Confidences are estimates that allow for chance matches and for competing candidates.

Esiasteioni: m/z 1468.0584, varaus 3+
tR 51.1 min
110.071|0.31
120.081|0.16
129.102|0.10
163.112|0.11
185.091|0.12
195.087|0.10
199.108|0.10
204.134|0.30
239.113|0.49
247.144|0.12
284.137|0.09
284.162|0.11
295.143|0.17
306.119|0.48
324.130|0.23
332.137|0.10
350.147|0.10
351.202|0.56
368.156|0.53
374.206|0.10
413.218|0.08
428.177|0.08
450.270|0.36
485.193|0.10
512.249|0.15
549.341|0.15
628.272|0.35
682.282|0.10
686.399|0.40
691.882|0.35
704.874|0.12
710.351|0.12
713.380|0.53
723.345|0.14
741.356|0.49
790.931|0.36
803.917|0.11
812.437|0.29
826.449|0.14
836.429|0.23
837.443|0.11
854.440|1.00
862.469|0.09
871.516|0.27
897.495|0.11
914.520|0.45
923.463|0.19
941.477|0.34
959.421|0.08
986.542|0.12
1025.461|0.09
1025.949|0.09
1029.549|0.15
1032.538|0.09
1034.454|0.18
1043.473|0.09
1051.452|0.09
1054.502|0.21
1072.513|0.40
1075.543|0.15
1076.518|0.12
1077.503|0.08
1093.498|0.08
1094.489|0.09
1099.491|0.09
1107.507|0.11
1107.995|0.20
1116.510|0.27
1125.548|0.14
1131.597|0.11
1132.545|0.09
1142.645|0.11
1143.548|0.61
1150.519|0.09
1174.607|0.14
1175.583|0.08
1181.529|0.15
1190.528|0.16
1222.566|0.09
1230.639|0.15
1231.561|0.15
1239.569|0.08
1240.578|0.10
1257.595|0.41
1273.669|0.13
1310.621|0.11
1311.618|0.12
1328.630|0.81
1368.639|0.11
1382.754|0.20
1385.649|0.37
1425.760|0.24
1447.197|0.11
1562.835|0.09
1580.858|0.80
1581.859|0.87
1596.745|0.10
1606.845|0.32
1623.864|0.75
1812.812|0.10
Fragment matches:
b7 854.440
b12 1328.630
b10 1143.548
y3 351.202
b3 368.156
b6 741.356
b2 239.113
b11 1257.595
b9 1072.513
y6 686.399
b13 1385.649
y4 450.270
b5 628.272
b8 941.477
imm(H) 110.071
y2 204.134
b21^2 1116.510
b7-H2O 836.429
b9-H2O 1054.502
b21-NH3^2 1107.995
b8-H2O 923.463
b20-NH3^2 1034.454
int. FF 295.143
imm(F) 120.081
b22-NH3^2 1181.529
y5 549.341
int. PWLD 512.249
b6-H2O 723.345
b10-H2O 1125.548
a7 826.449
b12-H2O+i 1311.618
int. FV 247.144
int. PTPWLD 710.351
b12-H2O 1310.621
b21-H2O^2 1107.507
y1-H2O 129.102
b15 1596.745
b3-H2O 350.147
int. PYL 374.206
int. PT 199.108
b17 1812.812
int. PW 284.137
b23^2 1239.569
int. PNTN(deam) 428.177
Top candidate: HTEPYLLSMANAGPNTN(deam)GSQFFVTTVPTPWLDGK(ac)HVVFGK with an M+1 precursor
Conf.: 85%
Runners-up: none in contention
Monoisotopic mass: 4400.1576 Da; Explained intensity: 52%; Source protein: Peptidyl-prolyl cis-trans isomerase (cypH, Q93J09); Position in protein: 92-131; Taxon: Streptomyces coelicolor

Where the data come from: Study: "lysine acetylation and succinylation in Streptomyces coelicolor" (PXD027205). Taxon: Streptomyces coelicolor. Experimental condition: strain: M145; material: mycelium cells; medium: TSB with 50 mM glucose; time: log phase, 2 days. The digesting enzyme was trypsin. These are HCD spectra acquired on Q Exactive HF-X.